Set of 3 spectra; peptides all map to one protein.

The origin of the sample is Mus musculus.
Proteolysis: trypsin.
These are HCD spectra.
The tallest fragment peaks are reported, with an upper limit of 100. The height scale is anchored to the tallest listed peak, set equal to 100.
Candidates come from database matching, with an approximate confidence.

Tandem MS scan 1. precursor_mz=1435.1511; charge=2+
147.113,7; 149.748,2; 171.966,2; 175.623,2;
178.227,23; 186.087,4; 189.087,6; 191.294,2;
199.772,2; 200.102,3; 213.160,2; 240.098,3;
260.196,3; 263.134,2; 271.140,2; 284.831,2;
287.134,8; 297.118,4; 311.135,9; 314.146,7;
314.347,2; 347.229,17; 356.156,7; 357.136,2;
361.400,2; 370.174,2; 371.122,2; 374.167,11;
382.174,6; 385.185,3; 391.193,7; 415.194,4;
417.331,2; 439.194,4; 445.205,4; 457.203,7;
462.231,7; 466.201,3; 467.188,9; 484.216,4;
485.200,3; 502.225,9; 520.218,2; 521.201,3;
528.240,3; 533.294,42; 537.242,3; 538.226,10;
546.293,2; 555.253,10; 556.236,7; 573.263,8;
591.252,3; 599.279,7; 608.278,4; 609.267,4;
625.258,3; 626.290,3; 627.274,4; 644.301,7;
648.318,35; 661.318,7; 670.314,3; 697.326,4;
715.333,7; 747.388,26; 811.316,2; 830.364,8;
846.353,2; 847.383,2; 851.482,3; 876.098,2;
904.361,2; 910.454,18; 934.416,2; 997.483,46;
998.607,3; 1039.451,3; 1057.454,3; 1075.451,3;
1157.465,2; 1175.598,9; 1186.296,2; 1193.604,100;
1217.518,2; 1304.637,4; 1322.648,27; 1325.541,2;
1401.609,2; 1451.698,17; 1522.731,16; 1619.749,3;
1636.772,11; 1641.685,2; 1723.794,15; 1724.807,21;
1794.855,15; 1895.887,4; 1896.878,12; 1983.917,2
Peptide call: STGQQAAADGSTASNAEEPVSYVDGESLK
Certainty: 99%
Peak assignments: 147.113: y1, 186.087: internal-GQ, 189.087: b2, 200.102: internal-QA, 260.196: y2, 271.140: internal-QAA, 287.134: internal-TGQ, 314.146: internal-GQQ, 347.229: y3, 356.156: b4-H2O, 374.167: b4, 385.185: internal-GQQA, 415.194: internal-TGQQ, 484.216: b5-H2O, 485.200: b5-NH3, 502.225: b5, 533.294: y5, 546.293: internal-PVSYV, 555.253: b6-H2O, 556.236: b6-NH3, 573.263: b6, 626.290: b7-H2O, 627.274: b7-NH3, 644.301: b7, 648.318: y6, 661.318: internal-PVSYVD, 697.326: b8-H2O, 715.333: b8, 747.388: y7, 830.364: b9, 910.454: y8, 997.483: y9, 1057.454: b12-H2O, 1175.598: y11-H2O, 1193.604: y11, 1304.637: y12-H2O, 1322.648: y12, 1451.698: y13, 1522.731: y14, 1619.749: y15-NH3, 1636.772: y15, 1723.794: y16, 1724.807: y16 isotope, 1794.855: y17, 1895.887: y18

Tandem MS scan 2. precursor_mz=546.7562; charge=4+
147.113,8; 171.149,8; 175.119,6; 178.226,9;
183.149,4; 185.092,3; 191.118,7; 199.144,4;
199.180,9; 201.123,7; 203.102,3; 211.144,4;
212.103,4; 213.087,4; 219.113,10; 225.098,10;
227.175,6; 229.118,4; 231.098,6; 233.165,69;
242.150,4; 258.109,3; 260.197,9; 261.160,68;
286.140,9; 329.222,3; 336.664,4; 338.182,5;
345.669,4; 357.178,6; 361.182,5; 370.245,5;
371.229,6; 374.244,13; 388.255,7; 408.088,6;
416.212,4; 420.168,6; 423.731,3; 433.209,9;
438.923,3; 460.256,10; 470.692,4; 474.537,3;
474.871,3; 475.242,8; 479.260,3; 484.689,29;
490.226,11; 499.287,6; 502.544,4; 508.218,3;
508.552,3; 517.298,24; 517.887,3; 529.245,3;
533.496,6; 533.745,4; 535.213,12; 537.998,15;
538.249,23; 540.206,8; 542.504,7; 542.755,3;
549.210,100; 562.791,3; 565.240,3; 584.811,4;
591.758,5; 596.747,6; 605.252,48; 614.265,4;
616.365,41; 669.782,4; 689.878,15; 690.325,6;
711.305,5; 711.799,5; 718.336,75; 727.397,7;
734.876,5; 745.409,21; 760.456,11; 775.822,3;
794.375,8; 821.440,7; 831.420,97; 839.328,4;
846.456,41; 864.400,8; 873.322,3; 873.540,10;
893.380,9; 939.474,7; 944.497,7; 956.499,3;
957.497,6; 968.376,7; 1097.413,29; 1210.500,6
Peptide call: SHIHSQC(mmts)EELQTEVEQLK
Certainty: 99%
Peak assignments: 147.113: y1, 225.098: b2, 229.118: b4-H2O²⁺, 260.197: y2, 336.664: b6-H2O²⁺, 338.182: b3, 345.669: b6²⁺, 357.178: internal-VEQ, 370.245: y3-H2O, 371.229: y3-NH3, 388.255: y3, 408.088: internal-C(mmts)EE, 420.168: b7²⁺, 423.731: y7²⁺, 475.242: b4, 484.689: b8²⁺, 499.287: y4-H2O, 517.298: y4, 540.206: b9-H2O²⁺, 542.504: prec-NH3⁴⁺, 542.755: prec-NH3⁴⁺ isotope, 549.210: b9²⁺, 596.747: b10-H2O²⁺, 616.365: y5, 669.782: b11²⁺, 690.325: b6, 711.305: b12-H2O²⁺, 711.799: b12-NH3²⁺, 727.397: y6-H2O, 745.409: y6, 775.822: b13-H2O²⁺, 839.328: b7, 846.456: y7, 956.499: y8-H2O, 957.497: y8-NH3, 968.376: b8, 1097.413: b9, 1210.500: b10
Likely interfering peptide: FLIIDEADR/2 at m/z 546.29, with 175.119: y1, 261.160: b2, 361.182: y3, 374.244: b3, 490.226: y4, 605.252: y5, 718.336: y6, 831.420: y7

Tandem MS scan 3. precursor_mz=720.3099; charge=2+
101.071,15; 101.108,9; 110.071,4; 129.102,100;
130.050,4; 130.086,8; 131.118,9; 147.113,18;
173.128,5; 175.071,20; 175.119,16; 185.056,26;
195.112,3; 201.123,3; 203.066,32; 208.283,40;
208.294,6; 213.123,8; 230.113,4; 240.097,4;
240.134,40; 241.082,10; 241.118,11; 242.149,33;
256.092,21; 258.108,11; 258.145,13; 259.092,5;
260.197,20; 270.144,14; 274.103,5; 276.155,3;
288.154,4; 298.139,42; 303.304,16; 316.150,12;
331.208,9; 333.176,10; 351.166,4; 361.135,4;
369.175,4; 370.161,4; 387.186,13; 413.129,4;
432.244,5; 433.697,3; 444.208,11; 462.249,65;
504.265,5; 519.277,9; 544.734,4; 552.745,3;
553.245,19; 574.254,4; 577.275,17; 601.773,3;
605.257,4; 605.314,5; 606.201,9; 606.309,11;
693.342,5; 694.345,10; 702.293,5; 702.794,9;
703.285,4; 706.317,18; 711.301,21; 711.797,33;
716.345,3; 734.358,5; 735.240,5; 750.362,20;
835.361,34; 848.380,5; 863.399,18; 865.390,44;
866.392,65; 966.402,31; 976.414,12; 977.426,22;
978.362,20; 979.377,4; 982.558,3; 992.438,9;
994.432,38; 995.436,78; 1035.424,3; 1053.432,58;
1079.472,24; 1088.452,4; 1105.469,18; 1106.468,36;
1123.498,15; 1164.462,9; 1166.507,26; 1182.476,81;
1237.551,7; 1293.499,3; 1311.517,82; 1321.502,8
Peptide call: KEESMEEDMGVR
Certainty: 99%
Peak assignments: 101.108: a1, 175.119: y1, 240.134: b2-H2O, 241.118: b2-NH3, 258.145: b2, 331.208: y3, 369.175: b3-H2O, 370.161: b3-NH3, 387.186: b3, 462.249: y4, 577.275: y5, 605.257: b5, 706.317: y6, 711.301: prec-H2O²⁺, 711.797: prec-NH3²⁺, 835.361: y7, 966.402: y8, 978.362: b8, 1035.424: y9-H2O, 1053.432: y9, 1164.462: y10-H2O, 1182.476: y10, 1293.499: y11-H2O, 1311.517: y11

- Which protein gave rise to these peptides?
  MORC family CW-type zinc finger protein 3 (Morc3, F7BJB9).

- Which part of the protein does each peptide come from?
  KEESMEEDMGVR (658-669), SHIHSQCEELQTEVEQLK (848-865), STGQQAAADGSTASNAEEPVSYVDGESLK (866-894).

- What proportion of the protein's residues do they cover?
  The coverage comes to 59 of 942 residues, or 6%.